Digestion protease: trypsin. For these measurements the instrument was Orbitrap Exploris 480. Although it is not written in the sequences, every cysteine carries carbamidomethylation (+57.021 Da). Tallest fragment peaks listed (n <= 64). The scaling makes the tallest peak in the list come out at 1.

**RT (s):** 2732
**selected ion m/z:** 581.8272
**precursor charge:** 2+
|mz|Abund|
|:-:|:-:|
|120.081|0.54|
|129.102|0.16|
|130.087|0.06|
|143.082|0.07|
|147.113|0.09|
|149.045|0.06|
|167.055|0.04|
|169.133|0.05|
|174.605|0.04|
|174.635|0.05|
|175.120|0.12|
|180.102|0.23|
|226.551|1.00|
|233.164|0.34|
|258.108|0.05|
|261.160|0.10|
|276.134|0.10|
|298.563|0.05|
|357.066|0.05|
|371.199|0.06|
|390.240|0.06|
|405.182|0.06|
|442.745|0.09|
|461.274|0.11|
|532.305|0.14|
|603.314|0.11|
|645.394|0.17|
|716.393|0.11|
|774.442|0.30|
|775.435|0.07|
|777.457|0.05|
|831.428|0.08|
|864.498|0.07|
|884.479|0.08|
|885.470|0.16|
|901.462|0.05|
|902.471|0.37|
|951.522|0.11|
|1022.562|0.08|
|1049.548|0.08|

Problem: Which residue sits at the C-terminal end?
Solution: Lysine, symbol K.

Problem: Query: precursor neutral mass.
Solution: 1161.640 Da, calculated as (m/z − 1.00728) × 2.

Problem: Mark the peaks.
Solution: 147.113 y(1) +K; 390.240 y(4) +SGV; 461.274 y(5) +A; 532.305 y(6) +A; 645.394 y(7) +I; 774.442 y(8) +E; 1049.548 y(10) +FQ; 261.160 b(2) +IF; 129.102 y(1)-H2O; 130.087 y(1)-NH3; 884.479 y(9)-H2O; 885.470 y(9)-NH3; 442.745 y(9)-H2O^2; 233.164 a(2); 143.082 int AA; 258.108 int QE; 276.134 int FQ; 120.081 imm(F)

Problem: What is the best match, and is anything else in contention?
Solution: IFQEIAASGVK
Conf.: confident